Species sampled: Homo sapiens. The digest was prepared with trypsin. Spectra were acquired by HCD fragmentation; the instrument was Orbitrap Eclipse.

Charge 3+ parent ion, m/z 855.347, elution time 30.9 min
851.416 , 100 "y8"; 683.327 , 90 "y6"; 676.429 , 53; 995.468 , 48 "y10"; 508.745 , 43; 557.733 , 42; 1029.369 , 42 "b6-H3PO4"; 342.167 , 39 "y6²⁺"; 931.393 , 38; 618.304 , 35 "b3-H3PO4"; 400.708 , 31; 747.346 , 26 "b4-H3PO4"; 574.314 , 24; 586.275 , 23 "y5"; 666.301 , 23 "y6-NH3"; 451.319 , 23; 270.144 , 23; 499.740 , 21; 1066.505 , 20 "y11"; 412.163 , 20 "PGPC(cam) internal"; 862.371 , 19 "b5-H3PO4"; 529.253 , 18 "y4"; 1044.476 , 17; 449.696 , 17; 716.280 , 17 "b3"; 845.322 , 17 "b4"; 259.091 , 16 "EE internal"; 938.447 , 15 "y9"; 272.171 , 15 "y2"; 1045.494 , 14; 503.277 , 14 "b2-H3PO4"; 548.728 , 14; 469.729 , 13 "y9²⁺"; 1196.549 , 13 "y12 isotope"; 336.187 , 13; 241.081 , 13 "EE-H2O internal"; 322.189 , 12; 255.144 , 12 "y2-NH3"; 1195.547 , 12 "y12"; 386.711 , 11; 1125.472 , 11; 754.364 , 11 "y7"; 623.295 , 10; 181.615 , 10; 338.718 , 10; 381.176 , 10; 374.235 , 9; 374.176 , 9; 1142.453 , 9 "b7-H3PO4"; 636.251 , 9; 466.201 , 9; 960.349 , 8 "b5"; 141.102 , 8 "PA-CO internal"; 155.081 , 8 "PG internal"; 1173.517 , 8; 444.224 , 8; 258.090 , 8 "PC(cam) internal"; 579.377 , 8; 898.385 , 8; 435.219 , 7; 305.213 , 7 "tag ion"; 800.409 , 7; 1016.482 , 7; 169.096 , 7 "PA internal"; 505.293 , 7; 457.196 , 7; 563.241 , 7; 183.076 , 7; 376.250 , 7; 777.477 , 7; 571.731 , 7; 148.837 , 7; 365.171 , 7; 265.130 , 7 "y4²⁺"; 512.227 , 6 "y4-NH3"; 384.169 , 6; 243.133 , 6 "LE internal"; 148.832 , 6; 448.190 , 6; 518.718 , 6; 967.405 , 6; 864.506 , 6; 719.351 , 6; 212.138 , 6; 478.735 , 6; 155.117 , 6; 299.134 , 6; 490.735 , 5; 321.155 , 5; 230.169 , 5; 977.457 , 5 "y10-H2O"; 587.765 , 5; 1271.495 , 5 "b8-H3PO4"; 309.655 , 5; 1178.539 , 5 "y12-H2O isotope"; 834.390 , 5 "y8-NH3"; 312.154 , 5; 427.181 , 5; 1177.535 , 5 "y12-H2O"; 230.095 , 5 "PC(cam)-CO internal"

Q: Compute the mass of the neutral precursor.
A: Taking the proton mass 1.00728 off the m/z and then multiplying by 3 gives 2563.019 Da.

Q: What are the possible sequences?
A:
1. (tmtpro)-S(ph)EDEDS(ph)LEEAGSPAPGPC(cam)PR (99%)

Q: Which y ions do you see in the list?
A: y2, y4, y5, y6, y7, y8, y9, y10, y11 and y12.

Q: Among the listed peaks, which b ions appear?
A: b3, b4 and b5.

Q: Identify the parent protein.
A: Kelch domain-containing protein 4 (KLHDC4, Q8TBB5), residues 413 to 432.

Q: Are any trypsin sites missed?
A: No missed sites.